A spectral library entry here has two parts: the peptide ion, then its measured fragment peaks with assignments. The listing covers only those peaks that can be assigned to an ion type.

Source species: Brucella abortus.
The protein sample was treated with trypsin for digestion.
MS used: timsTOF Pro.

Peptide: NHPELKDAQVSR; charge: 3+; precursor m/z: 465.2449
* 235.083/13% "b2-NH3"
* 245.126/12% "y2-NH3"
* 252.110/87% "b2"
* 262.146/11% "y2"
* 361.222/18% "y3"
* 402.217/17% "y7++"
* 417.705/12% "b7++"
* 458.764/16% "y8++"
* 478.207/10% "b4"
* 489.280/34% "y4"
* 514.777/11% "y9-NH3++"
* 517.259/10% "b9++"
* 560.312/82% "y5"
* 562.806/14% "y10-H2O++"
* 571.811/100% "y10++"
* 591.299/12% "b5"
* 675.348/94% "y6"
* 719.380/11% "b6"
* 803.435/81% "y7"
* 916.512/24% "y8"
Chance of being right: 99%